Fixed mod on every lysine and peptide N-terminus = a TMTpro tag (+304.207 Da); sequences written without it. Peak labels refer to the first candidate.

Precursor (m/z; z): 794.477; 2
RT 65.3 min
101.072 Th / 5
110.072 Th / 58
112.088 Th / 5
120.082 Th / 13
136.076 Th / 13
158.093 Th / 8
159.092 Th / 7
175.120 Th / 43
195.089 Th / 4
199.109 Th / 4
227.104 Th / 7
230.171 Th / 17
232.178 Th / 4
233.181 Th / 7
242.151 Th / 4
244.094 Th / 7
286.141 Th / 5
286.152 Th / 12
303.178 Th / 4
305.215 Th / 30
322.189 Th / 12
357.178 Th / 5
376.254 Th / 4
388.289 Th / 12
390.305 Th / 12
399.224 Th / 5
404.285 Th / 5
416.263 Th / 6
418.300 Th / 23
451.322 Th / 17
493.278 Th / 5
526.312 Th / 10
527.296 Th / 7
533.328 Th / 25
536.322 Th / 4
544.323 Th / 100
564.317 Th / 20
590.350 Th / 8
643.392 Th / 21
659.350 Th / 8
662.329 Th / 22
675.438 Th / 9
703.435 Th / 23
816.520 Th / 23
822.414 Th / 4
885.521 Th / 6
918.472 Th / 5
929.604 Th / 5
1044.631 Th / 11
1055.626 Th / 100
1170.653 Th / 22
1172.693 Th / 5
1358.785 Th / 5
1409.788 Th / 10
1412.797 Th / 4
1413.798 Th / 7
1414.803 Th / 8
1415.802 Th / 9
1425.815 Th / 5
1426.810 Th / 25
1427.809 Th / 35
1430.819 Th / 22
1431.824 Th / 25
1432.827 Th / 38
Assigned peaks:
ion	m/z
y9	1055.626
y4	544.323
y1	175.120
intact tag	305.215
b2	533.328
b1	418.300
b5	816.520
b4	703.435
y10	1170.653
a1	390.305
y2-NH3	286.152
b7	1044.631
y4-H2O	526.312
a4	675.438
y1-NH3	158.093
b3	590.350
y5	659.350
y4-NH3	527.296
int. DQ	244.094
y7	885.521
y3	416.263
imm. R-NH3	112.088
int. DGLL	399.224
imm. Q	101.072
b8	1172.693
b6	929.604
int. DGL	286.141
int. IDQ	357.178
int. QI	242.151
y2	303.178
Putative peptide: IDGLLIDQIQR
Estimated confidence: 0.99
Share of listed intensity explained: 54% | Cleavages seen: 10 of 10 | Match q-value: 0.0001 | Residues the ladder does not order: none

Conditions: The sample derives from Mus musculus. The study examines how protein solubility changes in mouse liver with age, profiling soluble and insoluble (insolubilome) protein fractions. Liver tissue fractions from mice of different ages were TMT 18-plex labelled, pooled and fractionated, so each run holds all conditions. The sample: run type: fraction series; material: liver; fraction: 48. Peptides were generated by digestion with trypsin. Instrument and fragmentation method: Orbitrap Exploris 480, HCD.